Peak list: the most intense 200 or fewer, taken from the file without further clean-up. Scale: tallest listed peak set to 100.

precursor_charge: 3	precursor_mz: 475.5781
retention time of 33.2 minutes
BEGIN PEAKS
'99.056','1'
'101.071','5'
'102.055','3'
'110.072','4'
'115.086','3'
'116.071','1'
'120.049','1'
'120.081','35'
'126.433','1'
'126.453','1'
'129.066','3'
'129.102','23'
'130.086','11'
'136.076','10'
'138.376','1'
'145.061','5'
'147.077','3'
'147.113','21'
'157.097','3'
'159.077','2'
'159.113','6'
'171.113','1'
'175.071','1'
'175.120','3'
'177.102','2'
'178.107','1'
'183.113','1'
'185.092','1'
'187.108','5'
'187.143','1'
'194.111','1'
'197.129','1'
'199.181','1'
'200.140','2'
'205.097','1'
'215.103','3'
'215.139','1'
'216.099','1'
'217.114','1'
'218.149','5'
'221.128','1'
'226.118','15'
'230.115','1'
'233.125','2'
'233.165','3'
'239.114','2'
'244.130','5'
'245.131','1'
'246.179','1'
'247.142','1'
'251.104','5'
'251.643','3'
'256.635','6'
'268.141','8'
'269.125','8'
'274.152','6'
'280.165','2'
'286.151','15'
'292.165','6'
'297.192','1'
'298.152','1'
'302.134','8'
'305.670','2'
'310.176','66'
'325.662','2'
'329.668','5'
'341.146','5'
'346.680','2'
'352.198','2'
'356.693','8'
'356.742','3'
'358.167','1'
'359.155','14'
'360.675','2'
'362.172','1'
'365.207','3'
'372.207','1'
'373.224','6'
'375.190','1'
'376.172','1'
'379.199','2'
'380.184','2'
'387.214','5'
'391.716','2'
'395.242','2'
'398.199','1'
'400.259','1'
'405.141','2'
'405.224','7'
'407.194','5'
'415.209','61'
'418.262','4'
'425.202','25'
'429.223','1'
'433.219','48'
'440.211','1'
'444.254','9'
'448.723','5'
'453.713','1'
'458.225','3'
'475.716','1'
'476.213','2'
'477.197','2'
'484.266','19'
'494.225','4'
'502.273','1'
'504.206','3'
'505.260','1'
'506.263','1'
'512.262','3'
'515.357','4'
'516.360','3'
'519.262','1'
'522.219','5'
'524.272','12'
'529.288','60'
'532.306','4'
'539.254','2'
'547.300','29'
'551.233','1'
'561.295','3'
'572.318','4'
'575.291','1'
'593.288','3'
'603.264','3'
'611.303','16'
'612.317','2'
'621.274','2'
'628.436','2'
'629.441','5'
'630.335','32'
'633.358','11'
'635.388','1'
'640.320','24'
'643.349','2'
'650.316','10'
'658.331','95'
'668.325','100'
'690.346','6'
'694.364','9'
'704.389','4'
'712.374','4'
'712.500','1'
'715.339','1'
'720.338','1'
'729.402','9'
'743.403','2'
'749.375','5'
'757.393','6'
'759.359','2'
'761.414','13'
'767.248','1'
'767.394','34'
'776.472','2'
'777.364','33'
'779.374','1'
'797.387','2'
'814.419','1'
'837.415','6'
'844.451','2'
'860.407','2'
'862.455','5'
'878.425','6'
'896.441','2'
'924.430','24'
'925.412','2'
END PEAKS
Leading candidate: ERFPQVGSVDYK
Probability correct: 99%
PTMs: none | Chemical formula: C64H97N17O20 | Precursor mass error: +2.0 ppm | Bond coverage: 9 of 11 | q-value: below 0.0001 | From protein: Rieske domain-containing protein (SMACR_07575, A0A8S8ZZE5) | Taxon: Sordaria macrospora | Order taken from the database: E1-R2, P4-Q5
Peak labels: 668.325 [y6]; 658.331 [b5]; 310.176 [y2]; 415.209 [b3-18]; 529.288 [int RFPQ]; 433.219 [b3]; 120.081 [Imm-F]; 767.394 [y7]; 630.335 [a5]; 425.202 [y3]; 640.320 [b5-18]; 129.102 [y1-18]; 147.113 [y1]; 611.303 [y5]; 226.118 [int PQ]; 286.151 [b2]; 359.155 [int GSVD]; 524.272 [y4]; 130.086 [y1-17]; 650.316 [y6-18]; 136.076 [Imm-Y]; 729.402 [a6]; 269.125 [b2-17]; 268.141 [b2-18]; 302.134 [int SVD]; 405.224 [a3]; 292.165 [y2-18]; 159.113 [int SV-28]; 757.393 [b6]; 878.425 [y8-17]; 256.635 [b4-18^2+]; 329.668 [b5^2+]; 187.108 [int SV]; 749.375 [y7-18]; 145.061 [int GS]; 244.130 [int VGS]; 101.071 [Imm-Q]; 407.194 [y3-18]; 512.262 [b4-18]; 157.097 [int VG]; 147.077 [y2-17^2+]; 102.055 [a1]; 215.103 [int VD]; 593.288 [y5-18]; 797.387 [b7-17]; 379.199 [b6^2+]; 325.662 [y6-18^2+]; 814.419 [b7]; 375.190 [y7-18^2+]; 217.114 [b3^2+]; 506.263 [y4-18]; 245.131 [int VGS 13C]
Further peaks fit a co-eluting peptide: THHGTSVGFLTGATNSLAK/4 at m/z 475.50, with 218.149 [y2]; 239.114 [b2]; 376.172 [b3]; 418.262 [y4]; 532.306 [y5]; 621.274 [b6]; 633.358 [y6]; 704.389 [y7]; 720.338 [b7]; 761.414 [y8]; 777.364 [b8]; 924.430 [b9]

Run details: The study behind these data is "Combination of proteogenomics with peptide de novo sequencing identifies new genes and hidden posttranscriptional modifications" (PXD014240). Sample species: Sordaria macrospora. The peptides result from digestion with trypsin.